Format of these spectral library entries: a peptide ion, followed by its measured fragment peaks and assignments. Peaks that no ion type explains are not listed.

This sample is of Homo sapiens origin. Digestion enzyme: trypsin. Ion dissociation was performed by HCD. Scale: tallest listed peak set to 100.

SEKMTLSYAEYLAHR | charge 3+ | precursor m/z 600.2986
110.072	5	immonium H
136.076	100	immonium Y
175.119	38	y1
189.088	18	a2
201.088	7	internal AE
201.124	4	internal LS
217.082	8	b2
248.653	4	y4++
312.178	18	y2
330.185	7	y5++
383.215	74	y3
385.699	14	y6-H2O++
430.226	17	y7++
476.220	6	b4
496.300	55	y4
528.274	5	y13+++
555.273	8	y9++
659.365	95	y5
662.352	5	a6
672.346	6	b6-H2O
690.353	6	b6
727.857	14	y12++
759.369	18	b7-H2O
770.399	6	y6-H2O
777.378	22	b7
788.404	61	y6
791.915	12	y13++
859.439	51	y7
922.426	7	b8-H2O
940.455	16	b8
1011.486	6	b9
1022.508	16	y8
1109.536	16	y9
1140.513	12	b10
Certainty: 0.99

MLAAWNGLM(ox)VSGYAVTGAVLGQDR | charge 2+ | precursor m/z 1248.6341
159.093	10	immonium W
175.121	22	y1
217.139	15	a2
245.134	20	b2
256.168	5	internal LAA
258.126	5	internal AW
285.159	5	internal NGL
290.149	12	y2
301.132	6	internal WN
316.172	38	b3
329.162	9	internal AAW
358.155	5	internal WNG
359.214	7	a4
387.209	25	b4
418.208	8	y3
429.193	5	internal AWNG
432.196	10	internal NGLM(ox)
475.230	67	y4
545.297	12	a5
573.292	12	b5
588.315	62	y5
670.307	8	b6-NH3
727.328	15	b7-NH3
744.356	11	b7
758.425	12	y7
815.445	48	y8
840.417	9	b8-NH3
857.441	8	b8
916.493	86	y9
986.470	4	b9-H2O
987.456	11	b9-NH3
1004.479	6	b9
1015.561	43	y10
1086.601	55	y11
1103.545	5	b10
1306.687	54	y13
1393.721	100	y14
1492.790	39	y15
1575.830	15	y16-CH4SO
1639.829	22	y16
1688.908	4	y17-CH4SO
1689.906	5	y17-CH4SO isotope
1745.939	11	y18-CH4SO
1809.935	17	y18
1923.967	10	y19
Certainty: 0.99